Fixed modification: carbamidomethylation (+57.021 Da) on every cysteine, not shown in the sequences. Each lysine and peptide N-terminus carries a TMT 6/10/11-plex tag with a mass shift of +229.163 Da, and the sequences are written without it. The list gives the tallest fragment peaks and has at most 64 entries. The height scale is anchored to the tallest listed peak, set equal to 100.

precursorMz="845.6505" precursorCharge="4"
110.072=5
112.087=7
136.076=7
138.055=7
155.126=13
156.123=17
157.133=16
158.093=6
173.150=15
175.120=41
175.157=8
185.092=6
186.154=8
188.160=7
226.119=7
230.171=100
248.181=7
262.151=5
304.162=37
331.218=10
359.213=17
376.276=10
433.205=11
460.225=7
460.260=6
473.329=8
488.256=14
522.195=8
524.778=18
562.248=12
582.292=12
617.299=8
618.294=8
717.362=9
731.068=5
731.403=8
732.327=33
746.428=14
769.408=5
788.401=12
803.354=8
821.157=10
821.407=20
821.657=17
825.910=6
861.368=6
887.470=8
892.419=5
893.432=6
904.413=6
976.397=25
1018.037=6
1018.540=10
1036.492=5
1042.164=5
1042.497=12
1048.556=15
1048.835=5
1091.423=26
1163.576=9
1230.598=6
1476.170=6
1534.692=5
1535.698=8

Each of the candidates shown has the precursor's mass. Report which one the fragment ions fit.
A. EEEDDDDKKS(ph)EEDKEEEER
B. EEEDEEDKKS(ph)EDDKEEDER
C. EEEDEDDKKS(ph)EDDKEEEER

C, that is, EEEDEDDKKS(ph)EDDKEEEER.

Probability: 99%
Ions assigned: 112.087 immonium R-17, 158.093 y1-17, 175.120 y1, 230.171 whole tag, 304.162 y2, 331.218 a1, 359.213 b1, 433.205 y3, 460.260 a2, 488.256 b2, 524.778 y6(2+), 562.248 y4, 582.292 y7(2+), 617.299 b3, 717.362 internal EDDK, 732.327 b4, 821.157 prec-98(4+), 821.407 prec-98(4+) isotope, 821.657 prec-98(4+) 2nd isotope, 861.368 b5, 976.397 b6, 1042.497 b11-18(2+), 1048.556 y6, 1091.423 b7, 1163.576 y7